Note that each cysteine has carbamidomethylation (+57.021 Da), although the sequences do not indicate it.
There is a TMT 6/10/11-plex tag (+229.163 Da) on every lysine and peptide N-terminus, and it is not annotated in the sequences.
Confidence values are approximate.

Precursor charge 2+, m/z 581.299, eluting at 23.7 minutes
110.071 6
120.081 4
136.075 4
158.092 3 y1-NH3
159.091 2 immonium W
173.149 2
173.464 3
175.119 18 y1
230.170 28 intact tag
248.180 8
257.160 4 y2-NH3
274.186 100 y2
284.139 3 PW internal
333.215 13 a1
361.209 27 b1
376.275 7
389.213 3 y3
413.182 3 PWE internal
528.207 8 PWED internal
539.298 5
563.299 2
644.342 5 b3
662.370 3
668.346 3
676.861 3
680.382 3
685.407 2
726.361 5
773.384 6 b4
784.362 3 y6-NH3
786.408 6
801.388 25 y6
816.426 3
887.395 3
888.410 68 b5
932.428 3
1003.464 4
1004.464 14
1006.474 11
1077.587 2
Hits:
1. MPWEDVR [very strong, 99%]
Modifications: only the fixed ones; Formula: C49[13C]4H81N12[15N]O14S; Calculated mass: 1160.5851 Da; Explained intensity: 74%; Bonds covered: 5 of 6; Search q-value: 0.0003; Protein match: Histidine--tRNA ligase, mitochondrial (CTHT_0057790, G0SCM8); Position in protein: 196-202; Precursor neutral mass: 1160.583 Da; Order not shown by the fragments: P2-W3

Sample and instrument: The sample was obtained from Thermochaetoides thermophila. Sample conditions: strain: CGMCC 3.17990; material: mycelium; medium: CCM medium; time: 3 days growth; temperature: 30, 50 and 55 °C mixed in one TMT set; fraction: 17. Proteins were subjected to digestion with trypsin. Spectra were acquired by HCD fragmentation; the instrument was Q Exactive Plus.